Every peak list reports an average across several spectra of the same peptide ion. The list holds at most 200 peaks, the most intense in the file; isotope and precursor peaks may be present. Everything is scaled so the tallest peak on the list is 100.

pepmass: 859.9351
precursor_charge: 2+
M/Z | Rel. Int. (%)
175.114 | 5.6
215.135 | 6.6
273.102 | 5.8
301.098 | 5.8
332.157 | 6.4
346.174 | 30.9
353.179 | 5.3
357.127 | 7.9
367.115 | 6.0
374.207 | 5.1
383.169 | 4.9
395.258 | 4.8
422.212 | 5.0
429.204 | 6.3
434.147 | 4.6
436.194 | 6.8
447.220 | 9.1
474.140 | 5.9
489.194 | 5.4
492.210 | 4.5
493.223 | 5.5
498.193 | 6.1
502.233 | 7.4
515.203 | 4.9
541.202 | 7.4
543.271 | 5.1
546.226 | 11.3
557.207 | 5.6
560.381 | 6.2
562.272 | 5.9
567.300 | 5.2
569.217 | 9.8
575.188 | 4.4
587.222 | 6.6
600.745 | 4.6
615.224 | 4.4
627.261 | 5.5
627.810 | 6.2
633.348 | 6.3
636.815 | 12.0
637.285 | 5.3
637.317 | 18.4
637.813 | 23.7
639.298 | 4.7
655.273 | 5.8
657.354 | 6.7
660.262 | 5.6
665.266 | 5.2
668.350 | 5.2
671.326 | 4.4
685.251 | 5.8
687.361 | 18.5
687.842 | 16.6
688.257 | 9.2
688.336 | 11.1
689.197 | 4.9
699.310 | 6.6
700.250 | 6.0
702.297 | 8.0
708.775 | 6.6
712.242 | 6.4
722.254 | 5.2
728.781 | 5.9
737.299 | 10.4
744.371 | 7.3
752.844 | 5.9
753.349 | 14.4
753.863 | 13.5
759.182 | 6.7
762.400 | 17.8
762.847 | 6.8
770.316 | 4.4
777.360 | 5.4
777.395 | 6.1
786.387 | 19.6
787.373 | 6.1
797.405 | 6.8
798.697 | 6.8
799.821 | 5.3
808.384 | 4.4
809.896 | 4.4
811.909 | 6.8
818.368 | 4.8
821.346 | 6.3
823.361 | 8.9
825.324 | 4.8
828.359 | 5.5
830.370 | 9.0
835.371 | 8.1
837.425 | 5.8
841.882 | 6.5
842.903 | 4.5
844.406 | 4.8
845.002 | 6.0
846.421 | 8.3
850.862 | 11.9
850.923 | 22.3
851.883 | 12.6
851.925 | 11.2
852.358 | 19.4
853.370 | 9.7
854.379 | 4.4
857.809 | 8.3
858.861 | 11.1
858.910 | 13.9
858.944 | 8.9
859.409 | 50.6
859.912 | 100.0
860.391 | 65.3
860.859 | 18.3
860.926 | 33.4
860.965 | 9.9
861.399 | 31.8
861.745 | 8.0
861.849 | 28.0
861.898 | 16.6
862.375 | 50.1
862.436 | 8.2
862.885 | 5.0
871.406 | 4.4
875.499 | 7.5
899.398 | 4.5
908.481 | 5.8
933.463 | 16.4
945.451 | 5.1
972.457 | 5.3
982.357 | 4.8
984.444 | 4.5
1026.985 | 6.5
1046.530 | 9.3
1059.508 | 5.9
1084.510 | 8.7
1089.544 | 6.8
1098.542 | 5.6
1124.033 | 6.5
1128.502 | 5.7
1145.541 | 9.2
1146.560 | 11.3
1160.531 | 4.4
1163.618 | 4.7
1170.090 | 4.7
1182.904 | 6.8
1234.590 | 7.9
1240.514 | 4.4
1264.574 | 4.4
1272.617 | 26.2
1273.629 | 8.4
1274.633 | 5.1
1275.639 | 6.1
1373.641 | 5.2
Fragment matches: p++ 859.912, b3 346.174, y12 1272.617, y12++ 2nd isotope 637.813, p-H2O++ 850.923, b7 786.387, y13++ 687.361, y12++ isotope 637.317, y9 933.463, y12++ 636.815, y10 1046.530, b4 447.220, y12 isotope 1273.629, y8 846.421, b2 215.135, b4-H2O 429.204, y12-H2O++ 627.810, y12 3rd isotope 1275.639, y14++ 752.844, b10 1059.508, y1 175.114, y13 1373.641, y12 2nd isotope 1274.633, b11 1160.531
Possible sequences:
1. TLMTPEISGETVGEVR (0.99)
Elemental formula: C72H123N19O27S
Cleavages seen: 9 of 15
Order taken from the database: T1-L2, P5-E6, G9-E10, V12-V15

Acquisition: The sample is from Zea mays. The fragments were produced by CID.